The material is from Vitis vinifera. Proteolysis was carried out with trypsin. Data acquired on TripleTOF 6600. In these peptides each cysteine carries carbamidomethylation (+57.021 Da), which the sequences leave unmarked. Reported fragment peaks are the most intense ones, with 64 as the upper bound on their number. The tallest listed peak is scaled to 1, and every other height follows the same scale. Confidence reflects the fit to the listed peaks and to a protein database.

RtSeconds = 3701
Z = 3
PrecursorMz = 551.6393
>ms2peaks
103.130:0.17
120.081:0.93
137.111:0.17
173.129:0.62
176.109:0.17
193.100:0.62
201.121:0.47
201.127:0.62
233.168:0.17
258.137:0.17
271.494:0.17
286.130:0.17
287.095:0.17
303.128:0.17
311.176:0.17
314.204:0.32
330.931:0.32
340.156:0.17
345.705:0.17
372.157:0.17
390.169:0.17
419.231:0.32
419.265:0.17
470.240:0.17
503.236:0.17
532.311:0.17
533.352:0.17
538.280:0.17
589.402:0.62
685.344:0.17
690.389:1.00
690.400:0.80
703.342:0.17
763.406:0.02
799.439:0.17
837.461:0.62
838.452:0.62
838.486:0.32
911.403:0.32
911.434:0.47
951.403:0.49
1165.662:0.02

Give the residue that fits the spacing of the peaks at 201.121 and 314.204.
The distance between the peaks is 113.083, which fits the residue mass of leucine or isoleucine (L/I), 113.084.

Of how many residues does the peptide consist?
Residues: 15.

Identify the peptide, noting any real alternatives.
1. SLLSSSQIFTGIFPR: 99%

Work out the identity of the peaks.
{"120.08": "Imm-F", "173.13": "a2", "201.12": "b2", "303.13": "SSQ internal", "314.20": "b3", "345.71": "y6²⁺", "419.23": "y3", "470.24": "b5-H2O", "532.31": "y4", "685.34": "b7-H2O", "690.39": "y6", "703.34": "b7", "799.44": "b8-NH3", "837.46": "y7", "838.45": "y7 iso1", "1165.66": "y10"}

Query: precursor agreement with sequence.
Error in ppm: +1.6 (calculated m/z 551.6384).

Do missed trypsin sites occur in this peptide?
Count: 0.

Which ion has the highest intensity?
Peak at m/z 690.389, assigned y6: the last 6 residues (TGIFPR), charge 1+.

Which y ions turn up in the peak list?
y3, y4, y6, y7 and y10.